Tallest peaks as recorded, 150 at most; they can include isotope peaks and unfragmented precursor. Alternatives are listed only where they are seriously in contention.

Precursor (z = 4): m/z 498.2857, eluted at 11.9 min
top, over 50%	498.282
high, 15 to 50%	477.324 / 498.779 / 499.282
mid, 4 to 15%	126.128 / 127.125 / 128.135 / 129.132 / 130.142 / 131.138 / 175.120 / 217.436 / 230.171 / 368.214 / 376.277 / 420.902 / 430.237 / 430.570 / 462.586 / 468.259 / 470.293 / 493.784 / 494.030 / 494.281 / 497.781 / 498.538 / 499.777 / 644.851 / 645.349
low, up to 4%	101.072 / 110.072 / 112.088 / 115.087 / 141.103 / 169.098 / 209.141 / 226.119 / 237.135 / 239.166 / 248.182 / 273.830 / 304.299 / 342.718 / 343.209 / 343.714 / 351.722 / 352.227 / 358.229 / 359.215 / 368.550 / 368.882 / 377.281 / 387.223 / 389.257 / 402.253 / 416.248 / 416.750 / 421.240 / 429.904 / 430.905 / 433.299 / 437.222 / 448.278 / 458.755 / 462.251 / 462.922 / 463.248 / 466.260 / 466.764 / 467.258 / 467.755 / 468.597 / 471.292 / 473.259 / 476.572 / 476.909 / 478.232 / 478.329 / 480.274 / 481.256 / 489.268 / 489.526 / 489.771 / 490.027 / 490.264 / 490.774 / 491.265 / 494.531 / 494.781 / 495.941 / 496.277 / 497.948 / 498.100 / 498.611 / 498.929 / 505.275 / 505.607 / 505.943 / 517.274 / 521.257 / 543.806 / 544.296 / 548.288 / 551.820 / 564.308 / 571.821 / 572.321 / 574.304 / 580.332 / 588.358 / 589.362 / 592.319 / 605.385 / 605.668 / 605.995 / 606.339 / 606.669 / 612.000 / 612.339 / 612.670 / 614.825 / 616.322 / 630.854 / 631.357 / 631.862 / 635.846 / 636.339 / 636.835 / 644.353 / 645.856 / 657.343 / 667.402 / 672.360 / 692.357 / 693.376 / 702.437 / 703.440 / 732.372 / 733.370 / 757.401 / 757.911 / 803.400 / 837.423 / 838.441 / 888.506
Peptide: [TMT6plex]-K[TMT6plex]DREDGEPQTK[TMT6plex]
Conf.: 98%
Modified residues: a TMT 6/10/11-plex tag on the N-terminus, a TMT 6/10/11-plex tag on K1 and a TMT 6/10/11-plex tag on K11
Formula: C76[13C]12H147N20[15N]3O28
Error: +1.9 ppm
Intensity explained: 41%
Source protein: Coiled-coil domain containing 12 (Predicted), isoform CRA_a (Ccdc12, A6I3G1)
Residues: 32-42
Taxon: Rattus norvegicus
Residues whose order the peaks leave open: K1-D5
Peak assignments:
mz,ion
101.072,imm Q
112.088,imm R-NH3
126.128,reporter ion
127.125,reporter ion
128.135,reporter ion
129.132,reporter ion
130.142,reporter ion
131.138,reporter ion
226.119,int. PQ
230.171,cleaved tag
239.166,y2^2
342.718,y4-H2O^2
343.209,y4-NH3^2
351.722,y4^2
352.227,y4^2+i
368.214,b5^3
368.550,b5^3+i
368.882,b5^3+2i
376.277,y1
377.281,y1+i
387.223,b6^3
416.248,y5^2
416.750,y5^2+i
430.237,b7^3
430.570,b7^3+i
430.905,b7^3+2i
462.586,b8^3
462.922,b8^3+i
477.324,y2
478.329,y2+i
493.784,precursor-H2O^4
494.030,precursor-NH3^4
494.281,precursor-NH3^4+i
494.531,precursor-NH3^4+2i
494.781,precursor-NH3^4+3i
505.275,b9^3
505.607,b9^3+i
505.943,b9^3+2i
551.820,b5^2
571.821,b6-NH3^2
572.321,b6-NH3^2+i
580.332,b6^2
588.358,y3-NH3
589.362,y3-NH3+i
605.385,y3
635.846,b7-H2O^2
636.339,b7-NH3^2
644.851,b7^2
645.349,b7^2+i
645.856,b7^2+2i
693.376,b8^2
702.437,y4
703.440,y4+i
757.401,b9^2
888.506,y6

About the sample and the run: The sample derives from Rattus norvegicus. Sample details: material: adenohypophysis; multiplexed conditions: negative control and GnRH (gonadorelin) treated. The proteins underwent trypsin digestion. Acquired on Q Exactive HF with HCD.